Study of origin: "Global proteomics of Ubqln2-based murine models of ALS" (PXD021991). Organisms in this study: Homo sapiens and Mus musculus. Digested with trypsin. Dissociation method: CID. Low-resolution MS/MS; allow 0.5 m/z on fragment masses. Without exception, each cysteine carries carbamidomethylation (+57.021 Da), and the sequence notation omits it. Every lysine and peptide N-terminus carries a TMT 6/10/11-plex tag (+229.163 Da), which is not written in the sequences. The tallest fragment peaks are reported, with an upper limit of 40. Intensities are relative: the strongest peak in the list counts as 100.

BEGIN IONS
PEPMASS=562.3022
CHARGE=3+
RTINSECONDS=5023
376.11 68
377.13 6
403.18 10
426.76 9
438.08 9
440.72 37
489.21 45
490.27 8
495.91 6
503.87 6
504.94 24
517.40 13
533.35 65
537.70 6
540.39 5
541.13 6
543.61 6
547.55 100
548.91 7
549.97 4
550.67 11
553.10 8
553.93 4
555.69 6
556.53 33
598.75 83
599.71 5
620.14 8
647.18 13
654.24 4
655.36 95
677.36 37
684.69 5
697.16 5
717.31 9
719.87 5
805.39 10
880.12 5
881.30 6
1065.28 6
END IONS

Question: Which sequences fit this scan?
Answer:
* CVNNYQGMLK	0.99

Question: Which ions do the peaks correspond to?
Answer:
- b9^2, 655.36
- y8^2 or b8^2, 598.75
- y1, 376.11
- b7^2, 533.35
- b2 or y2, 489.21
- y4, 677.36
- b5^2, 440.72
- precursor-H2O^3, 556.53
- b6^2, 504.94
- y5^2, 403.18
- y5, 805.39
- b4, 717.31
- y3, 620.14
- y1 iso1, 377.13
- b7, 1065.28

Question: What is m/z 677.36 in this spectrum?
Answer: mz=677.36; ion=y4; description=the last 4 residues (GMLK), charge 1+